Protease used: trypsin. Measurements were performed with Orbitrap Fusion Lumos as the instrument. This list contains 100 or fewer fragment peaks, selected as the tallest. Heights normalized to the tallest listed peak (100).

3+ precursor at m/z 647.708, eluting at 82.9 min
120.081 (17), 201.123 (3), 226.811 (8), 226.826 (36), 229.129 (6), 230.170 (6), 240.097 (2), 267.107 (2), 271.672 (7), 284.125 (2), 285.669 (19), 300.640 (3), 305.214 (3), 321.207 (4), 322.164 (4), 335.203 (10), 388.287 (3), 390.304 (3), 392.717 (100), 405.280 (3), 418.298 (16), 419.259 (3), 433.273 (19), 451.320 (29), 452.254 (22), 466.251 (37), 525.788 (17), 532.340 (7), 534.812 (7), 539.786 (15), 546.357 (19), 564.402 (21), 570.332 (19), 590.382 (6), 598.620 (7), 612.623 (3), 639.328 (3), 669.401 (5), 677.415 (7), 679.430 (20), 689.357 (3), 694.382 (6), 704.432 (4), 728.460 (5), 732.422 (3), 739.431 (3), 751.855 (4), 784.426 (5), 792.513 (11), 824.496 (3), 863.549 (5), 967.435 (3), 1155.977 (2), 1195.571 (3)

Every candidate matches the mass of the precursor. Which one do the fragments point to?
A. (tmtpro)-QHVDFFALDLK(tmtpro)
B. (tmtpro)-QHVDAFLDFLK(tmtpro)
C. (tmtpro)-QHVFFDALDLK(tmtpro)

A: (tmtpro)-QHVDFFALDLK(tmtpro).

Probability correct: 99%
Fragment ions:
120.081 immonium F
285.669 b2^2+
305.214 whole tag
335.203 b3^2+
392.717 b4^2+
405.280 a1
433.273 b1
451.320 y1
466.251 b5^2+
539.786 b6^2+
564.402 y2
570.332 b2
669.401 b3
679.430 y3
689.357 b9^2+
784.426 b4
792.513 y4
863.549 y5